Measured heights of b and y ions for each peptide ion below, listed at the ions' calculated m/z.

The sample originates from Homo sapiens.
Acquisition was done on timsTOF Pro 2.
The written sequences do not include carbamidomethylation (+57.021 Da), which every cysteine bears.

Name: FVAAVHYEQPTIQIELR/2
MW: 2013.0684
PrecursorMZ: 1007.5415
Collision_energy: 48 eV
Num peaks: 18
288.203 20 y(2)+
318.181 36 b(3)+
389.218 47 b(4)+
417.246 50 y(3)+
488.287 34 b(5)+
530.330 26 y(4)+
625.346 50 b(6)+
658.388 48 y(5)+
788.409 100 b(7)+
872.520 15 y(7)+
917.452 36 b(8)+
969.573 33 y(8)+
1045.510 35 b(9)+
1097.631 21 y(9)+
1226.674 17 y(10)+
1356.695 21 b(12)+
1389.737 19 y(11)+
1526.796 24 y(12)+

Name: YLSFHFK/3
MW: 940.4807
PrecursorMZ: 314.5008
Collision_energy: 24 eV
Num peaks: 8
216.124 44 y(3)++
277.155 38 b(2)+
294.181 33 y(2)+
333.174 52 y(5)++
431.240 100 y(3)+
578.309 30 y(4)+
648.314 10 b(5)+
665.341 70 y(5)+

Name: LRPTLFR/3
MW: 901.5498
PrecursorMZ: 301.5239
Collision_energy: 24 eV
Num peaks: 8
218.139 8 y(3)++
270.192 34 b(2)+
322.187 60 y(2)+
367.245 100 b(3)+
435.271 87 y(3)+
468.293 77 b(4)+
536.319 88 y(4)+
633.372 66 y(5)+

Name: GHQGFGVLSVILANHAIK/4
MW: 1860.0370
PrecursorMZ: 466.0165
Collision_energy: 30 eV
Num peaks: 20
292.632 42 b(6)++
323.146 40 b(3)+
380.168 38 b(4)+
383.732 52 y(7)++
440.274 33 y(8)++
468.293 40 y(4)+
527.236 39 b(5)+
533.324 32 y(10)++
582.336 37 y(5)+
584.258 35 b(6)+
640.362 34 b(13)++
653.373 45 y(6)+
683.326 48 b(7)+
766.457 26 y(7)+
796.410 27 b(8)+
879.541 100 y(8)+
883.442 9 b(9)+
978.609 37 y(9)+
1065.641 19 y(10)+
1277.794 4 y(12)+

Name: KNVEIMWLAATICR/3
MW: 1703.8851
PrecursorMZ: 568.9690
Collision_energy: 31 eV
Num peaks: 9
448.234 17 y(3)+
549.281 100 y(4)+
584.340 43 b(5)+
620.318 73 y(5)+
691.356 63 y(6)+
715.381 43 b(6)+
804.440 60 y(7)+
901.460 65 b(7)+
1014.544 55 b(8)+

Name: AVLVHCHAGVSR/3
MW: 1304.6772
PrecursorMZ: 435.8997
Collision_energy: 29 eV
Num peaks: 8
418.241 61 y(4)+
462.217 87 y(8)++
489.278 55 y(5)+
511.751 100 y(9)++
626.337 74 y(6)+
786.368 97 y(7)+
923.426 68 y(8)+
1022.495 52 y(9)+

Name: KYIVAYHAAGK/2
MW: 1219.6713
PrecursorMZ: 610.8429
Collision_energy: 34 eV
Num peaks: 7
275.171 91 y(3)+
575.355 73 b(5)+
646.331 60 y(6)+
717.368 9 y(7)+
816.436 23 y(8)+
929.520 32 y(9)+
1092.584 100 y(10)+

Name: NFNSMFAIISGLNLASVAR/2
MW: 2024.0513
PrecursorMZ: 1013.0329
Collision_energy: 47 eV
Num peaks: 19
345.224 81 y(3)+
376.162 32 b(3)+
432.257 50 y(4)+
463.194 70 b(4)+
594.234 35 b(5)+
616.378 87 y(6)+
730.421 85 y(7)+
812.340 100 b(7)+
843.505 49 y(8)+
900.526 49 y(9)+
925.424 54 b(8)+
987.558 45 y(10)+
1038.508 48 b(9)+
1100.642 79 y(11)+
1125.540 47 b(10)+
1213.726 89 y(12)+
1295.645 33 b(12)+
1431.832 50 y(14)+
1562.872 57 y(15)+

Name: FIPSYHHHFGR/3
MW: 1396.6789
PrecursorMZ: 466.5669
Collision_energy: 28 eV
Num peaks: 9
261.160 61 b(2)+
327.167 74 y(5)++
379.209 72 y(3)+
395.696 69 y(6)++
516.268 100 y(4)+
520.744 66 y(8)++
569.271 92 y(9)++
653.327 48 y(5)+
790.386 51 y(6)+

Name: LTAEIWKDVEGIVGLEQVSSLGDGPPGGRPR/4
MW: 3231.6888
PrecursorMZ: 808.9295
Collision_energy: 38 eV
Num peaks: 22
479.256 57 b(8)++
528.303 100 b(5)+
539.791 86 y(11)++
621.822 87 b(11)++
626.823 63 y(13)++
676.357 74 y(14)++
740.387 7 y(15)++
756.409 72 b(14)++
793.443 28 y(8)+
804.908 61 y(16)++
861.450 54 y(17)++
889.961 88 y(18)++
939.495 54 y(19)++
941.501 59 b(17)++
957.504 7 b(8)+
1024.548 37 y(21)++
1056.572 14 b(9)+
1089.069 55 y(22)++
1185.615 46 b(10)+
1242.636 42 b(11)+
1353.204 6 y(26)++
1355.721 40 b(12)+